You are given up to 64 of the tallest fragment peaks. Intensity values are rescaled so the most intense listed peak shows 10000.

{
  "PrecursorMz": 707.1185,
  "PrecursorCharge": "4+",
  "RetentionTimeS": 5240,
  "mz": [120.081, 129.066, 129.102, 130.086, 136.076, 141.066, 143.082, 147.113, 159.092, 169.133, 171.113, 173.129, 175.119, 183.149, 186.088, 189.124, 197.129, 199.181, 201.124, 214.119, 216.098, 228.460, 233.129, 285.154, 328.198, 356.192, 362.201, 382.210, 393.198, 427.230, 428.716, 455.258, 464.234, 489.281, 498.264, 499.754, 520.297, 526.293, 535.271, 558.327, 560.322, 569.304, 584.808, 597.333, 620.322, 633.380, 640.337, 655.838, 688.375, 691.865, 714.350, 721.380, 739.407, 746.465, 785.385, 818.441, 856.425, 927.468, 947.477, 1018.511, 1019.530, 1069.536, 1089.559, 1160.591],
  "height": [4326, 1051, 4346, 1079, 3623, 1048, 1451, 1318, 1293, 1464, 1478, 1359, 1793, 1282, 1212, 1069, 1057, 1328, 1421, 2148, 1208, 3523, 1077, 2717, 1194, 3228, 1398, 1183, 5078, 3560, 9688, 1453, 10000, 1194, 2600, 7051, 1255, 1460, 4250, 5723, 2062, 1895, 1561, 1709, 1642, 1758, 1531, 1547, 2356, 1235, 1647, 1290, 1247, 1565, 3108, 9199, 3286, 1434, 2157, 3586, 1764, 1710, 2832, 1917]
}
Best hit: AGSREAAAAAAAAVAAAAAAAAAAEPYPVSGAK (99%)
Theoretical neutral mass: 2824.4468 Da | Bonds covered: 20 of 32 | Stretches of unproven order: A1-G2, R4-A8, P28-V29, S30-A32
Ion assignments: 129.07 [b2]; 129.10 [y1-H2O]; 130.09 [y1-NH3]; 136.08 [immonium Y]; 143.08 [internal-AA]; 147.11 [y1]; 169.13 [internal-PV-CO]; 171.11 [internal-AV]; 197.13 [internal-PV]; 201.12 [y2-NH3]; 214.12 [internal-AAA]; 216.10 [b3]; 285.15 [internal-AAAA]; 362.20 [y4]; 393.20 [b9++]; 428.72 [b10++]; 464.23 [b11++]; 499.75 [b12++]; 535.27 [b13++]; 558.33 [y6]; 584.81 [b14++]; 620.32 [b15++]; 655.84 [b16++]; 714.35 [b8]; 721.38 [y7]; 785.39 [b9]; 818.44 [y8]; 856.43 [b10]; 927.47 [b11]; 947.48 [y9]; 1018.51 [y10]; 1069.54 [b13]; 1089.56 [y11]; 1160.59 [y12]

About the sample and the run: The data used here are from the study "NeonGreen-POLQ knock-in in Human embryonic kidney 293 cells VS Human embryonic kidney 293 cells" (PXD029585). organism=Homo sapiens. The sample: strain: HEK-293T; material: nuclear extract; extract: mNeonGreen-Trap immunoprecipitation. Digestion enzyme: trypsin. Instrument = Orbitrap Exploris 480; fragmentation = HCD.